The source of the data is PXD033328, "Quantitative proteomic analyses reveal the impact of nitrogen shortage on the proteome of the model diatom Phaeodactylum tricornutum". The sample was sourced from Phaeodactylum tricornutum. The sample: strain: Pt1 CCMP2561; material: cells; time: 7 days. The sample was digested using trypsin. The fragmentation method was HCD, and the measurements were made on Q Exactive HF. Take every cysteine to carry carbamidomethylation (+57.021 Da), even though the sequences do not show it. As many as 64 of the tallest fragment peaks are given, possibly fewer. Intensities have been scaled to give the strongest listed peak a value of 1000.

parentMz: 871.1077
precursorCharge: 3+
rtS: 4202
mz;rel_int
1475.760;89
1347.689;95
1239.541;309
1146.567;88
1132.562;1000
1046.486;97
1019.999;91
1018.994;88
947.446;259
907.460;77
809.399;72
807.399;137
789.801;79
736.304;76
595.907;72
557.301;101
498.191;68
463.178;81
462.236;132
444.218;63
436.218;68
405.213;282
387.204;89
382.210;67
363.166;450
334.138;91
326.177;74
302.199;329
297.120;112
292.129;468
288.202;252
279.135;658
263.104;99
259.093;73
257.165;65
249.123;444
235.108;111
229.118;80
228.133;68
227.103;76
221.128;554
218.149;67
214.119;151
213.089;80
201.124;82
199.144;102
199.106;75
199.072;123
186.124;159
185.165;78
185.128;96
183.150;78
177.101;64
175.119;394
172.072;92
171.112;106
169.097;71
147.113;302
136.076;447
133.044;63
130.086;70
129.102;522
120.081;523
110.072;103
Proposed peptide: TFNVIGFEEVQSKPEVSANVSSSR
ID confidence: 90%
Modifications: none | Chemical formula: C113H179N31O40 | Calculated mass: 2610.2926 Da | Precursor mass error: +3.3 ppm | Intensity explained: 37% | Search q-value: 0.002 | Observed mass: 2610.301 Da
Ion assignments: F immonium (120.081), y1 (175.119), a2 (221.128), b2 (249.123), GFE internal (334.138), b3 (363.166), y4 (436.218), b4-18 (444.218), b4 (462.236), b5-18 (557.301), y8 (807.399), y19^2+ (1018.994), y11 (1132.562), y13 (1347.689), y14 (1475.760)